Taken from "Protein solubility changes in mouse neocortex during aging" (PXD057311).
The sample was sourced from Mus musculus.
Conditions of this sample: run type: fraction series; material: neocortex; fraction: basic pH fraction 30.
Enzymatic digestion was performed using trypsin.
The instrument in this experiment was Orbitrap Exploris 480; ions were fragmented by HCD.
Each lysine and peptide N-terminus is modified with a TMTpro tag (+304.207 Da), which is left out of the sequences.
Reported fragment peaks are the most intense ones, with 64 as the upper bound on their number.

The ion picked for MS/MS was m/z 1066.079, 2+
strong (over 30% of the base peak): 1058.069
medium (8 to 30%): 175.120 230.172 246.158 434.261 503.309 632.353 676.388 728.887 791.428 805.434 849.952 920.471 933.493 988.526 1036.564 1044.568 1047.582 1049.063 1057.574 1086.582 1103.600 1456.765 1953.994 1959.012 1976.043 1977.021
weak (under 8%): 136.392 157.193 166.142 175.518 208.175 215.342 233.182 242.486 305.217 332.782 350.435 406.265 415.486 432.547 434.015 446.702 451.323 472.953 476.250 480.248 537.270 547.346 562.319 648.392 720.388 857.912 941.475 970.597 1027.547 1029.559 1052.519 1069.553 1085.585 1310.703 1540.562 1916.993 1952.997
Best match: ELEEQLGPVAEETRAR
Conf.: 0.99
Mods: only the fixed ones
Molecular formula: C84[13C]7H152N24[15N]2O32
Share of listed intensity explained: 30%
Source protein: Apolipoprotein E (Apoe, P08226)
Residues: 87-102
Neutral mass: 2130.143 Da
Order not shown by the fragments: P8-E11, T13-R14
Interpreted peaks:
- p-NH3 2+, 1057.574
- b1, 434.261
- b5, 933.493
- y4, 503.309
- b4, 805.434
- b3, 676.388
- y1, 175.120
- b7-NH3, 1086.582
- y2, 246.158
- y5, 632.353
- b7, 1103.600
- b6-NH3, 1029.559
- a3, 648.392
- b2, 547.346
- y10, 1085.585
- a1, 406.265
- intact tag, 305.217